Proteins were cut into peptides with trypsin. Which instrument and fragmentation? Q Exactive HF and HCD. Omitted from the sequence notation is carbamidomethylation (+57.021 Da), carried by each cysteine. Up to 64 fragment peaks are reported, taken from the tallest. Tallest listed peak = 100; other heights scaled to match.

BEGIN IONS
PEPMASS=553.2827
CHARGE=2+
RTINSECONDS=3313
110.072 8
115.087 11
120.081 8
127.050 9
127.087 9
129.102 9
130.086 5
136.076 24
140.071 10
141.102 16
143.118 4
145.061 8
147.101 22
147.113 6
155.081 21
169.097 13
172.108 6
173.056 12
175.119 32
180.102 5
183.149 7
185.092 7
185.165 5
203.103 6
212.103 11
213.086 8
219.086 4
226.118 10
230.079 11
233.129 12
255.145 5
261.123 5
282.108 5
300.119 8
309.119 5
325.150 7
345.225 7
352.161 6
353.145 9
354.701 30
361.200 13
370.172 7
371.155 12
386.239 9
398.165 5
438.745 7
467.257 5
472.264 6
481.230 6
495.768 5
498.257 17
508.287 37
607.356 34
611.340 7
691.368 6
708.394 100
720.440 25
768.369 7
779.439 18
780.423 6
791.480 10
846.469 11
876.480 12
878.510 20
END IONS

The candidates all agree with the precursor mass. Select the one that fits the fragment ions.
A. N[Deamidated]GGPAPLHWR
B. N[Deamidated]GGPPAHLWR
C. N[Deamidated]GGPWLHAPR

Best fit: A
Matched b and y fragment ions: 14 for A, 10 for B and 8 for C.

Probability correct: 99%
Fragment assignments: 110.072 imm(H), 145.061 a2, 173.056 b2, 175.119 y1, 212.103 internal GGP, 226.118 internal GPA, 230.079 b3, 309.119 b4-H2O, 354.701 y5++, 361.200 y2, 370.172 a5, 398.165 b5, 438.745 y7++, 467.257 y8++, 481.230 y3-NH3, 495.768 y9++, 498.257 y3, 611.340 y4, 691.368 y5-NH3, 708.394 y5, 779.439 y6, 876.480 y7